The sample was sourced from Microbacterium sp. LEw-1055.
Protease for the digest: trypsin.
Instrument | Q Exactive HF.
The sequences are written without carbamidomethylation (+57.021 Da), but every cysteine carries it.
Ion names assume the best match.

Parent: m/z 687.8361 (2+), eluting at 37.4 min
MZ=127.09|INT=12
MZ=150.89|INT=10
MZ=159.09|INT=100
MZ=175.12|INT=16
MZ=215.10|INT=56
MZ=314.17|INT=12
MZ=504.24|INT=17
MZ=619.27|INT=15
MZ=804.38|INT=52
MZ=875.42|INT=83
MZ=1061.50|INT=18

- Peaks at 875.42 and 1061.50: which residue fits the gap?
  gap=186.08; residue=tryptophan (W); residue mass=186.08

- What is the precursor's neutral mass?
  1373.658 Da = 2 × (m/z − 1.00728).

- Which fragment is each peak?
  175.12 y1 +R; 504.24 y4 +EAE; 619.27 y5 +D; 804.38 y7 +GK; 875.42 y8 +A; 1061.50 y9 +W; 215.10 b2 +VD; 314.17 b3 +V; 159.09 Imm-W

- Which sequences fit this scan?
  {"VDVWAGKDEAER": 0.99}

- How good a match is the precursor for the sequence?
  By calculation the m/z is 687.8360, which means an error of +0.1 ppm.

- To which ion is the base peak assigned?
  The m/z 159.09 peak is Imm-W, meaning the immonium ion of tryptophan.

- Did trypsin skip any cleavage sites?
  Cleavage was missed after K7, for a total of 1.

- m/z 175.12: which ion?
  The m/z 175.12 peak is y1, meaning the last residue (R), charge 1+.